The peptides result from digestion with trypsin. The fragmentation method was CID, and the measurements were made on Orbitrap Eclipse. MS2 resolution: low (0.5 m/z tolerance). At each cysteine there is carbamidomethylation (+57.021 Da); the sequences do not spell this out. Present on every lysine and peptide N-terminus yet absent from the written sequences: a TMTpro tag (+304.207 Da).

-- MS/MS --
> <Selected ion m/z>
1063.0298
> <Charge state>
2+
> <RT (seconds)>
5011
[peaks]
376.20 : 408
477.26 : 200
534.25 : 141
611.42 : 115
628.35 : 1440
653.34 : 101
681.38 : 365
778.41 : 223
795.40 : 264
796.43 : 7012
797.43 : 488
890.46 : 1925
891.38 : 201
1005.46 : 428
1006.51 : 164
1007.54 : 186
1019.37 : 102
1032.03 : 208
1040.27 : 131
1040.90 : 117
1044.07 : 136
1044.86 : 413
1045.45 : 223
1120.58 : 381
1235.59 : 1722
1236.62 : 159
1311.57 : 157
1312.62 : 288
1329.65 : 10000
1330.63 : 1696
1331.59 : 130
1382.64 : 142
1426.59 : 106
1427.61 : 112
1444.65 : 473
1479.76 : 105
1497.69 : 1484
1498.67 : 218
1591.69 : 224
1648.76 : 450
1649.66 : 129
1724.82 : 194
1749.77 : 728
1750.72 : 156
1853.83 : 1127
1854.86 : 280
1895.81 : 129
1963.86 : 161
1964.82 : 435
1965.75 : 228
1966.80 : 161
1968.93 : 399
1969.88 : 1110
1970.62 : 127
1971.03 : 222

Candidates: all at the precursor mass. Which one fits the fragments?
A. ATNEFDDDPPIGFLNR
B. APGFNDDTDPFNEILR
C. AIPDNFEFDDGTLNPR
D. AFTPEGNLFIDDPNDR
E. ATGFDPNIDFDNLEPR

E, sequence ATGFDPNIDFDNLEPR. b and y ions matched to peaks: 4 for A, 3 for B, 3 for C, 2 for D and 20 for E.

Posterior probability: 99%
Fragment assignments:
ion	m/z
b1	376.20
b2	477.26
y5	628.35
b4	681.38
b5-H2O	778.41
b5	796.43
b5 iso1	797.43
y7	890.46
y7 iso1	891.38
y8	1005.46
y8 iso1	1006.51
b7	1007.54
b8	1120.58
b9	1235.59
b9 iso1	1236.62
y11-H2O	1311.57
y11-NH3	1312.62
y11	1329.65
y11 iso1	1330.63
b10	1382.64
y12	1444.65
b11	1497.69
b11 iso1	1498.67
y13	1591.69
y14	1648.76
y14 iso1	1649.66
b13	1724.82
y15	1749.77
y15 iso1	1750.72
b14	1853.83
b14 iso1	1854.86